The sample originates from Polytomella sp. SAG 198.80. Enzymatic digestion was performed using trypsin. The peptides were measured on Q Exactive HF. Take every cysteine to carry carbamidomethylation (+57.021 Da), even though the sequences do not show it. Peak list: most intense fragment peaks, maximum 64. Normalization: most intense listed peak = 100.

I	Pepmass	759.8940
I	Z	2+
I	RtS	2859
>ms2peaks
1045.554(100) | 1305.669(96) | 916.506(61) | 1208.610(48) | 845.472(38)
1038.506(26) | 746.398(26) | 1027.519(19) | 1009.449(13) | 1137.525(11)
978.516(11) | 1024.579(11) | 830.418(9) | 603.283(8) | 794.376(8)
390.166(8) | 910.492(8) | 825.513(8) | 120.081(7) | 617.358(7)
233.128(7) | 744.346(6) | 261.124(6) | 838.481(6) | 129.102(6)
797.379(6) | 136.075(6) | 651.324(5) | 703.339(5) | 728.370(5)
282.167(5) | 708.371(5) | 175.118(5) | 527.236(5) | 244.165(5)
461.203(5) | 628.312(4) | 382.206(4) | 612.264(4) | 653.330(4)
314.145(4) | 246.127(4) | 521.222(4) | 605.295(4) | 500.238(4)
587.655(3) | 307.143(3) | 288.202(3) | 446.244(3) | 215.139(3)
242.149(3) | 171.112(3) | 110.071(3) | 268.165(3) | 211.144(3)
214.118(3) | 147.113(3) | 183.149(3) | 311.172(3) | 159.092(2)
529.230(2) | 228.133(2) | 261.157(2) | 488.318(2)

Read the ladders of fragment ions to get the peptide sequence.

The precursor sits at m/z 759.8940 with charge 2+, so the neutral mass is 1517.773 Da.

y ions: C-terminus first, starting mass water plus a proton (19.018):
y1 175.118: +156.100 = R
y2 288.202: +113.084 = L/I
y4 488.318: +200.116 = a gap that fits L/I + S, or T + V (order open)
y5 617.358: +129.040 = E
y6 746.398: +129.040 = E
y7 845.472: +99.074 = V
y8 916.506: +71.034 = A
y9 1045.554: +129.048 = E
y10 1208.610: +163.056 = Y
y11 1305.669: +97.059 = P
From the final y ion to the full peptide (MH+): 213.11 = a gap that fits G + R, or N + V (order open)

From a start of one proton (1.007), the b ions read from the N-terminal end:
b2 214.118: +213.111 = a gap that fits G + R, or N + V (order open)
b3 311.172: +97.054 = P
b5 603.283: +292.111 = a gap that fits E + Y (order open)

Reading, N- to C-terminus: <gap 213.111>PYEAVEE<gap 200.116>LR (unresolved stretches are given as masses). I and L are not distinguished.

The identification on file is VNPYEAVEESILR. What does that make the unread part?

VN accounts for the 213.111 gap (calc. 213.111).
SI accounts for the 200.116 gap (calc. 200.116).
Total: 1517.773 Da calculated, 1517.773 Da from the precursor.

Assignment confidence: 0.99
Fragment assignments: 136.08 = Y immonium; 171.11 = AV internal; 175.12 = y1; 214.12 = b2; 233.13 = PY-CO internal; 261.12 = PY internal; 288.20 = y2; 311.17 = b3; 390.17 = PYE internal; 461.20 = PYEA internal; 488.32 = y4; 603.28 = b5; 617.36 = y5; 653.33 = y11++; 746.40 = y6; 845.47 = y7; 916.51 = y8; 1045.55 = y9; 1208.61 = y10; 1305.67 = y11